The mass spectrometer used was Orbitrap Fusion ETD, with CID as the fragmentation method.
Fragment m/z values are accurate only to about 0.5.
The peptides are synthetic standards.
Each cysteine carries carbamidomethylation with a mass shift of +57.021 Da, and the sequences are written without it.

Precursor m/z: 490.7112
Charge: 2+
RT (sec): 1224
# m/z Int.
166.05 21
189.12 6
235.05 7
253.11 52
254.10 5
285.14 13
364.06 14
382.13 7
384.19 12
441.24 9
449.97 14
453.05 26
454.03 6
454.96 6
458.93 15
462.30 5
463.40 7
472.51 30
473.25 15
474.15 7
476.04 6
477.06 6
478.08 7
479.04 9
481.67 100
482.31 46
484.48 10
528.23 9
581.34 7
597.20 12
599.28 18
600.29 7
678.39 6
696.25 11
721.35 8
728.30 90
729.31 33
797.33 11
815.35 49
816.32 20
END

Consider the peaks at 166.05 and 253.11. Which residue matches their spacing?
The difference is 87.06, which corresponds to serine (S), residue mass 87.03.

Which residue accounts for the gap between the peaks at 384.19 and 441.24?
The spacing comes out at 57.05. That corresponds to glycine (G), residue mass 57.02.

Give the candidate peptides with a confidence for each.
  FHVGSAESM(+15.99) (99%)

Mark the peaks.
166.05  y1
253.11  y2
382.13  y3
453.05  y4
597.20  y6
696.25  y7
285.14  b2
384.19  b3
441.24  b4
528.23  b5
599.28  b6
728.30  b7
815.35  b8
235.05  y2-H2O
364.06  y3-H2O
678.39  y7-H2O
581.34  b6-H2O
797.33  b8-H2O
481.67  p-H2O++
454.03  y4 isotope
600.29  b6 isotope
729.31  b7 isotope
816.32  b8 isotope

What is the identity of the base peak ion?
m/z 481.67 is labelled p-H2O++, which refers to the whole peptide after loss of water.